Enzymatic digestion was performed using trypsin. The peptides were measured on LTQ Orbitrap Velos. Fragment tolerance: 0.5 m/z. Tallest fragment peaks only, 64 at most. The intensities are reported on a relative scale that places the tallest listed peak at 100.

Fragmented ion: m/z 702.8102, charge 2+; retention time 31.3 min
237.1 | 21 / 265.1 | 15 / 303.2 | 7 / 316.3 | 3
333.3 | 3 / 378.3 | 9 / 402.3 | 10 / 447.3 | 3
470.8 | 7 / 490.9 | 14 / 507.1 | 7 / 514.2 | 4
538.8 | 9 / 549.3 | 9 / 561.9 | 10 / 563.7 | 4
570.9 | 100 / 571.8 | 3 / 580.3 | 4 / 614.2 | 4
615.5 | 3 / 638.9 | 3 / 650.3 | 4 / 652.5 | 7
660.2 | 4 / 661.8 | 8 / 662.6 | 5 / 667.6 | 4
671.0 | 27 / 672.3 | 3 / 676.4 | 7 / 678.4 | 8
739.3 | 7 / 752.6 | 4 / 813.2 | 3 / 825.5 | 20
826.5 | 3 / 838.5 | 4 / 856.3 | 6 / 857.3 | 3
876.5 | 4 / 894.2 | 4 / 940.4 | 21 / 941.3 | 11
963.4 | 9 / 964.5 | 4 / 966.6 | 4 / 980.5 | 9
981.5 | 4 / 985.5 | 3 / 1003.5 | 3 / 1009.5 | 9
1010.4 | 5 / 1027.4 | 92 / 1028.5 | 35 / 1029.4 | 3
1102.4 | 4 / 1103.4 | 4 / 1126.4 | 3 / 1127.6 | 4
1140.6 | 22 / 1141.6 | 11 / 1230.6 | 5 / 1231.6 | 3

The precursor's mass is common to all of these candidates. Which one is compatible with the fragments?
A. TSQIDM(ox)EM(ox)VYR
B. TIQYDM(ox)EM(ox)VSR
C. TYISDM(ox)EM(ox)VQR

Option: C; peptide: TYISDM(ox)EM(ox)VQR. b and y ions matched in the spectrum: 2 for A, 2 for B and 19 for C.

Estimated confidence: very strong
Peak identities: 303.2 = y2, 402.3 = y3, 549.3 = y4, 678.4 = y5, 825.5 = y6, 940.4 = y7, 470.8 = y7++, 1027.4 = y8, 1140.6 = y9, 570.9 = y9++, 652.5 = y10++, 265.1 = b2, 378.3 = b3, 580.3 = b5, 856.3 = b7, 1003.5 = b8, 1102.4 = b9, 1230.6 = b10, 1009.5 = y8-H2O, 561.9 = y9-H2O++, 447.3 = b4-H2O, 985.5 = b8-H2O, 237.1 = a2, 826.5 = y6 M+1, 857.3 = b7 M+1, 941.3 = y7 M+1, 1028.5 = y8 M+1, 1141.6 = y9 M+1, 1231.6 = b10 M+1